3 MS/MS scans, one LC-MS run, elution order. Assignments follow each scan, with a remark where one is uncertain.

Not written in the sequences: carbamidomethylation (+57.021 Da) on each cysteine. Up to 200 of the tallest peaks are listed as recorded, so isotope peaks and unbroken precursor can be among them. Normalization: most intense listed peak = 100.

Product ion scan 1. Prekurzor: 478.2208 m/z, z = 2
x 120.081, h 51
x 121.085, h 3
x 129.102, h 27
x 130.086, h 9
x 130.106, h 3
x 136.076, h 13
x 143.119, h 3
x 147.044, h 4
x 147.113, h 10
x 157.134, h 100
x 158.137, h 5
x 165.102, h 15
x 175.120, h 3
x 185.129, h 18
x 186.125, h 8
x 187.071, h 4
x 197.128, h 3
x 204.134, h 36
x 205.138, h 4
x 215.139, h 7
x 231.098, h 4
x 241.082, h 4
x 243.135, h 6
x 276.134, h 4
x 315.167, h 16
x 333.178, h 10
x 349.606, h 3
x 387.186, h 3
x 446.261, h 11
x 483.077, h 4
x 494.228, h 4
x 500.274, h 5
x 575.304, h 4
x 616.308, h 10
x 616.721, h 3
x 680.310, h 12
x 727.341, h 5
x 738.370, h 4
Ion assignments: none made
Assignment: no confident match

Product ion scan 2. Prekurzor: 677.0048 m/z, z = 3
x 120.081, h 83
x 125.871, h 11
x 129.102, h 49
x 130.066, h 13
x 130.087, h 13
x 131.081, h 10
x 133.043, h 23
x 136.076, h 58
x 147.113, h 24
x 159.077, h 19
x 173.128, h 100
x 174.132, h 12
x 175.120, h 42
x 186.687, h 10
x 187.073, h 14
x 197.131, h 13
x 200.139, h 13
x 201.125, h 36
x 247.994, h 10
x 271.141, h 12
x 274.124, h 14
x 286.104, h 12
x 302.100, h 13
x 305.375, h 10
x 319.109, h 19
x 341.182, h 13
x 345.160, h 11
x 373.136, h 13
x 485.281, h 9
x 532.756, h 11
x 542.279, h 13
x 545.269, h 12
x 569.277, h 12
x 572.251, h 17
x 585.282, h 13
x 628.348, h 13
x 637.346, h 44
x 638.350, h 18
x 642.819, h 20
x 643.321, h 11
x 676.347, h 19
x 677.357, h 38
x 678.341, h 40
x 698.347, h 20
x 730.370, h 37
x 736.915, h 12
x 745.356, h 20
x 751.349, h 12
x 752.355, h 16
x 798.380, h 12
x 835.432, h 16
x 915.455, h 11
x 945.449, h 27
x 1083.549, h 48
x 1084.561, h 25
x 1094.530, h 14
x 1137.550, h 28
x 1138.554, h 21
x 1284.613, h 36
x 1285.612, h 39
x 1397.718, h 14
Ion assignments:
173.128  a2
120.081  Imm-F
175.120  y1
1285.612  y10 iso1
201.125  b2
1284.613  y10
1137.550  y9
133.043  Imm-C(cam)
1138.554  y9 iso1
642.819  y10++
319.109  internal SAC
835.432  y6
1397.718  y11
341.182  b4-H2O
569.277  y9++
174.132  a2 iso1
643.321  y16+++
345.160  internal ACL
Assignment: TVSACLLFGNMQFKQER
Certainty: 90%

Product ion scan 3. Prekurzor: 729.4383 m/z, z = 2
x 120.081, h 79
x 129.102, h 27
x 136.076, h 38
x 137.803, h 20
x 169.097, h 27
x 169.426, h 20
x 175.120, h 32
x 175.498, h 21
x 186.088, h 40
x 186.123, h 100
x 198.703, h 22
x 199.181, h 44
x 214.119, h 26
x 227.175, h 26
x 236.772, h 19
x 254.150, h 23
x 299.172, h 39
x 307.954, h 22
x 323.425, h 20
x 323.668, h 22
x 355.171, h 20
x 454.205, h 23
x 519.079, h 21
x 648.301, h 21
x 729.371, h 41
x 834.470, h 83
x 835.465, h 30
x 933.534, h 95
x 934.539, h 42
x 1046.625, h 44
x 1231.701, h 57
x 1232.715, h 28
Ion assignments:
933.534  y9
834.470  y8
1231.701  y12
199.181  a2
1046.625  y10
934.539  y9 iso1
299.172  internal IGQ
175.120  y1
1232.715  y12 iso1
227.175  b2
Assignment: LIGQIVSSITASLR
Certainty: 90%

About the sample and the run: Peptides were generated by digestion with trypsin. Spectrometer: Q Exactive HF.